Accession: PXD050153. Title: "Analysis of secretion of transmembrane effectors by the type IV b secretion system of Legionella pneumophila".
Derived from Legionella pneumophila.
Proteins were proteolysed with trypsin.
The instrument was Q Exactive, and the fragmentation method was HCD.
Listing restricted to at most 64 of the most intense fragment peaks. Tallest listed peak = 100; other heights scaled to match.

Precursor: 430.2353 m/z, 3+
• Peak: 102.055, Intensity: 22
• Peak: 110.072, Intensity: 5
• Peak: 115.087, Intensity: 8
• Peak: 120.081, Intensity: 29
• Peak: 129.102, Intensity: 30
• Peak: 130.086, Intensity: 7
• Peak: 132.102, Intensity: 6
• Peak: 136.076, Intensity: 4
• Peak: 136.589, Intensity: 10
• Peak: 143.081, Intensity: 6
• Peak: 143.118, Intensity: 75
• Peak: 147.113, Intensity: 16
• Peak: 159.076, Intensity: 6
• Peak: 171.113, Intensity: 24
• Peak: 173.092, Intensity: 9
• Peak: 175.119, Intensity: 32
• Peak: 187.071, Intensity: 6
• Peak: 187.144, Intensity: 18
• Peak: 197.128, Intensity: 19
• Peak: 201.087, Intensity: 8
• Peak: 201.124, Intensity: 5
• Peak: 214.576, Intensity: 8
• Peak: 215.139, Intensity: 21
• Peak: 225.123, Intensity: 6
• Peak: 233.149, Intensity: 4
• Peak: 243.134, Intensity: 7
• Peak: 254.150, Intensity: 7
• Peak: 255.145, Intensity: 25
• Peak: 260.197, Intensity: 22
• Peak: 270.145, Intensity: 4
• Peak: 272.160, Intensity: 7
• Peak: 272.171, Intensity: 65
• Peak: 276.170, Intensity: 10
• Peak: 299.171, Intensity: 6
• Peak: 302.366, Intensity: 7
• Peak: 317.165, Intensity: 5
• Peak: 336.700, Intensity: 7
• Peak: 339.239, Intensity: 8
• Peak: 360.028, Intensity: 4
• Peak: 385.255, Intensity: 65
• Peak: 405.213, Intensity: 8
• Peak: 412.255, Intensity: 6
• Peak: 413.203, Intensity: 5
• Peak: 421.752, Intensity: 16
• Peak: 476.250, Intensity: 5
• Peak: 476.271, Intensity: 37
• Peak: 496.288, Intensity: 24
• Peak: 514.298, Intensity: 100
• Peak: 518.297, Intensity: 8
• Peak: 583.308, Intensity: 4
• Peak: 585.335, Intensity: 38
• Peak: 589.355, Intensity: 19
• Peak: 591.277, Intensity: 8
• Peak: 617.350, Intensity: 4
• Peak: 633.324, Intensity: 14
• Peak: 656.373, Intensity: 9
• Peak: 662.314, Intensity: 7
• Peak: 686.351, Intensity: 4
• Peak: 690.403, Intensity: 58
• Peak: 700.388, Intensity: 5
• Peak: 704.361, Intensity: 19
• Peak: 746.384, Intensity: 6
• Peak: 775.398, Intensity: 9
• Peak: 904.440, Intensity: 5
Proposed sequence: FKEIDAAQ(+0.98)LPR
Assignment confidence: 99%
Mods: deamidation on Q8; Chemical formula: C58H93N15O18; Calculated mass: 1287.6823 Da; Explained intensity: 55%; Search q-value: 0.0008
Assigned peaks:
mz,ion
175.119,y1
272.171,y2
136.589,y2(2+)
385.255,y3
514.298,y4
585.335,y5
656.373,y6
276.170,b2
405.213,b3
518.297,b4
633.324,b5
317.165,b5(2+)
704.361,b6
775.398,b7
904.440,b8
255.145,y2-NH3
496.288,y4-H2O
686.351,b6-H2O
115.087,int(AA-CO)
143.081,int(AA)
159.076,int(DA-CO)
173.092,int(AQ(+0.98)-CO)
187.071,int(DA)
201.087,int(AQ(+0.98))
215.139,int(EI-CO)
225.123,int(EI-H2O)
243.134,int(EI)
102.055,imm. E
120.081,imm. F